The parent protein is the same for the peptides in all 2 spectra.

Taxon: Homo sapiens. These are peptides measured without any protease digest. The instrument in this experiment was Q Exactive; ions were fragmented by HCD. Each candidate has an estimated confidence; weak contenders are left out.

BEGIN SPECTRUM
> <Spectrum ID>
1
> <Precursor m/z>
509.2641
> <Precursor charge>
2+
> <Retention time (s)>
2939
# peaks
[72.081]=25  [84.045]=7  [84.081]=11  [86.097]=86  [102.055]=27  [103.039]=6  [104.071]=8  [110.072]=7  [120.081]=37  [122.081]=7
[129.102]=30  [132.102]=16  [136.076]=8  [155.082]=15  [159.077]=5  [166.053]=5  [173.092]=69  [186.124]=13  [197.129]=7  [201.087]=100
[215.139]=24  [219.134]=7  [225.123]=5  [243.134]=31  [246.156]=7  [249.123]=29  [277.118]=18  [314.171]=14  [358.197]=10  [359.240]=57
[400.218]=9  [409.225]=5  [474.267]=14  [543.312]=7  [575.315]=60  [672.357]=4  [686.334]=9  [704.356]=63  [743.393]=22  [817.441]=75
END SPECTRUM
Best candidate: AELETDIRA
Confidence: firm, 99%
Could also be: none
Matched peaks: {"b2": 201.087, "imm. L/I": 86.097, "y7": 817.441, "a2": 173.092, "y6": 704.356, "y5": 575.315, "y3": 359.240, "internal EL": 243.134, "imm. E": 102.055, "internal EL-CO": 215.139, "y4": 474.267, "b3": 314.171, "y7-H2O++": 400.218, "y2": 246.156, "imm. E-H2O": 84.045, "y7++": 409.225, "internal EL-H2O": 225.123}

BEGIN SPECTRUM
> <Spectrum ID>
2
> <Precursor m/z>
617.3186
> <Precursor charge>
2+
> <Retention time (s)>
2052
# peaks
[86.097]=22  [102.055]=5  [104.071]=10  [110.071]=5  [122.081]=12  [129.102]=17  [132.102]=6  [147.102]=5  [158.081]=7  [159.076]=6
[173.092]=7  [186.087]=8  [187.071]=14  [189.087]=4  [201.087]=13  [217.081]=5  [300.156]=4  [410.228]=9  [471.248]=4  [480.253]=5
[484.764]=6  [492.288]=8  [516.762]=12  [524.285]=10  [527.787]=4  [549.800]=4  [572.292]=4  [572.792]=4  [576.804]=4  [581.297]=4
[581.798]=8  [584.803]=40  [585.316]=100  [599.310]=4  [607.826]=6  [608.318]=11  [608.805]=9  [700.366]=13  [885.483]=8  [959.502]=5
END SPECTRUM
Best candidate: GELDM[+15.9949]RKIGQA
Confidence: firm, 99%
Could also be: none
Matched peaks: {"parent-CH4SO++": 585.316, "imm. L/I": 86.097, "b2": 187.071, "y2-NH3": 201.087, "y9++": 524.285, "parent-NH3++": 608.805, "y7++": 410.228, "y9-CH4SO++": 492.288, "a2": 159.076, "b8++": 480.253, "b8": 959.502, "imm. E": 102.055, "b10++": 572.792, "b8-H2O++": 471.248, "b3": 300.156}

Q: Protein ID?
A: Pre-mRNA-processing factor 6 (PRPF6, O94906).

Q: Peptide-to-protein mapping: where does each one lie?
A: GELDMRKIGQA (236-246), AELETDIRA (380-388).

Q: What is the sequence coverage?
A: Coverage: 20 of 941 residues, 2%.